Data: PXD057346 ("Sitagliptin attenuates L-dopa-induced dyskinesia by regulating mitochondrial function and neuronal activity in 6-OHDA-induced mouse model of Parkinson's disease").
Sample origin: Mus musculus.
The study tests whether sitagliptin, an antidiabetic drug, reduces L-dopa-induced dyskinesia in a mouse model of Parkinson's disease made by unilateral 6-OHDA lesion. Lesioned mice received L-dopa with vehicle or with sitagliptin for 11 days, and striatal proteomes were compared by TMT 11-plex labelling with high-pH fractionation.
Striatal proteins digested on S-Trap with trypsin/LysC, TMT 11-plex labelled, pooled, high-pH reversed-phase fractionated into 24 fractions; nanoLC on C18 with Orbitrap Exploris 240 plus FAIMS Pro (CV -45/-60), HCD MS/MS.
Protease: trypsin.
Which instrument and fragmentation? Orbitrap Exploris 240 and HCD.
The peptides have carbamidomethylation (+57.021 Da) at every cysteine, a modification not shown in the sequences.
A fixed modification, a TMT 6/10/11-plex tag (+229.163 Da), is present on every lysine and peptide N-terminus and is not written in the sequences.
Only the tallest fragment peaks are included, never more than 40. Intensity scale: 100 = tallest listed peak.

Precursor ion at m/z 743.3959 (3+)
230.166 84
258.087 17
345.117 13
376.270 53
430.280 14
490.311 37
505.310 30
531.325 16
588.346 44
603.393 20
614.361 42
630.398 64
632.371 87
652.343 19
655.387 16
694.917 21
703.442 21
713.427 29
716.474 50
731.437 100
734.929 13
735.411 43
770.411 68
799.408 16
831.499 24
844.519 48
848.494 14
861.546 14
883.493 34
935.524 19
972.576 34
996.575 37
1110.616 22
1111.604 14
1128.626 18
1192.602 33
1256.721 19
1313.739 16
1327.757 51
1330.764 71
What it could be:
* SITTVLQPCSLFM[Oxidation]EK - very strong, 99%
Elemental formula: C93[13C]8H168N20[15N]2O29S2
Monoisotopic mass: 2227.1998 Da
Backbone bonds with an ion: 10 of 14
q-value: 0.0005
Protein match: Intermembrane lipid transfer protein VPS13C (Vps13c, Q8BX70)
Protein positions: 2164-2178
Precursor neutral mass: 2227.166 Da
Peak assignments:
731.437 b_5
632.371 b_4
230.166 tag ion
376.270 y_1
844.519 b_6
588.346 y_3-CH4SO
735.411 y_4-CH4SO
614.361 b_4-H2O
972.576 b_7
1192.602 y_8-CH4SO
505.310 y_2
713.427 b_5-H2O
703.442 a_5
935.524 y_6-CH4SO
652.343 y_3
799.408 y_4
531.325 b_3
848.494 y_5-CH4SO
430.280 b_2
345.117 PCS internal